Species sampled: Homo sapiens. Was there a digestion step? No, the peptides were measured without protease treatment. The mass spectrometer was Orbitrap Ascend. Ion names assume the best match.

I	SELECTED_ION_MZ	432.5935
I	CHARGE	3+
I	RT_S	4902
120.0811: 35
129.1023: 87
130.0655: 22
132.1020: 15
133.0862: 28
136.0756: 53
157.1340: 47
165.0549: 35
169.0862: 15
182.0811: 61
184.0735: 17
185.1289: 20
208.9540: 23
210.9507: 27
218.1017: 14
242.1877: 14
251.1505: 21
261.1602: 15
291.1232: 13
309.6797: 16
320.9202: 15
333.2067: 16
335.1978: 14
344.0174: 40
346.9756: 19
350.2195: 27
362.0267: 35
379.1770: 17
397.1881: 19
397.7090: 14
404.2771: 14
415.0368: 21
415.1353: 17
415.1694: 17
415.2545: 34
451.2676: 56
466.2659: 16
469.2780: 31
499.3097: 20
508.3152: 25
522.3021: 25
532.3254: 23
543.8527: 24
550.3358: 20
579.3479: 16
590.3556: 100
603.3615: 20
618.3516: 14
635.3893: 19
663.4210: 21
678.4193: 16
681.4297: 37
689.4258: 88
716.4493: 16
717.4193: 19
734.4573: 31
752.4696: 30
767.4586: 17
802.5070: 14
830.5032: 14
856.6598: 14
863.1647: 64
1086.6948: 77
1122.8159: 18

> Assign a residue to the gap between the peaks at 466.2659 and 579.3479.
The residue mass of leucine or isoleucine (L/I) is 113.0841, which matches the gap of 113.0820.

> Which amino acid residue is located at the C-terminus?
The residue is tyrosine (Y).

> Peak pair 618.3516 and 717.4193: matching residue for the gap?
It works out to 99.0677, which fits valine (V) (residue mass 99.0684).

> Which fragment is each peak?
182.0811 is y1 | 466.2659 is y4 | 579.3479 is y5 | 678.4193 is y6 | 618.3516 is b4 | 309.6797 is b4^2+ | 717.4193 is b5 | 830.5032 is b6 | 508.3152 is b8^2+ | 499.3097 is b8-H2O^2+ | 404.2771 is a3 | 590.3556 is a4 | 689.4258 is a5 | 802.5070 is a6 | 120.0811 is F immonium | 136.0756 is Y immonium

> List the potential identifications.
RKFWVLKGVY
How sure: secure

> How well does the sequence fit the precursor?
The deviation from the calculated m/z of 432.5923 is +2.8 ppm.

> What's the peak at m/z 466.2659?
At m/z 466.2659: y4, corresponding to the last 4 residues (KGVY), charge 1+.

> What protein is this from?
Mitochondrial peptide methionine sulfoxide reductase (MSRA, Q9UJ68), residues 80 to 89.